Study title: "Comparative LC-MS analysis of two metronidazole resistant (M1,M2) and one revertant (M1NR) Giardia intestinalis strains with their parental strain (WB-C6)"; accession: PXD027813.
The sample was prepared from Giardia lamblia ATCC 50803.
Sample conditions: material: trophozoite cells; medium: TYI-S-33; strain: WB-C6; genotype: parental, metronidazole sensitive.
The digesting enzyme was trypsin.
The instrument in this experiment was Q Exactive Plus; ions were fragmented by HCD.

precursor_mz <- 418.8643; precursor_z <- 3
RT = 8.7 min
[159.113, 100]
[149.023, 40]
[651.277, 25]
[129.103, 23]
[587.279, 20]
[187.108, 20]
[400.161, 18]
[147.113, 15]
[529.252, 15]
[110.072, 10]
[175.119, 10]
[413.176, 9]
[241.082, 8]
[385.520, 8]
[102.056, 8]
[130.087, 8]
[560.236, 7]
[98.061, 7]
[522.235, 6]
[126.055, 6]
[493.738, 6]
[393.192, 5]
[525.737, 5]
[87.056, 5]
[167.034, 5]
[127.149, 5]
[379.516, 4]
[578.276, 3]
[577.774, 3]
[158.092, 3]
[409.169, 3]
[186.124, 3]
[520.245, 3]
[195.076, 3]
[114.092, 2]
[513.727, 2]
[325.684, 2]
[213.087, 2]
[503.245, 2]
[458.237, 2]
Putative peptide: SVEM[Oxidation]HHEELK (0.60); alternatively something else (0.40)
Peak assignments:
[159.113, 100] a2
[149.023, 40] none
[651.277, 25] none
[129.103, 23] y1-H2O
[587.279, 20] none
[187.108, 20] b2
[400.161, 18] none
[147.113, 15] y1
[529.252, 15] none
[110.072, 10] immonium H
[175.119, 10] none
[413.176, 9] none
[241.082, 8] none
[385.520, 8] none
[102.056, 8] immonium E
[130.087, 8] y1-NH3
[560.236, 7] none
[98.061, 7] none
[522.235, 6] none
[126.055, 6] none
[493.738, 6] none
[393.192, 5] none
[525.737, 5] y8-H2O++
[87.056, 5] none
[167.034, 5] none
[127.149, 5] none
[379.516, 4] none
[578.276, 3] none
[577.774, 3] none
[158.092, 3] none
[409.169, 3] none
[186.124, 3] none
[520.245, 3] none
[195.076, 3] none
[114.092, 2] none
[513.727, 2] none
[325.684, 2] none
[213.087, 2] none
[503.245, 2] none
[458.237, 2] none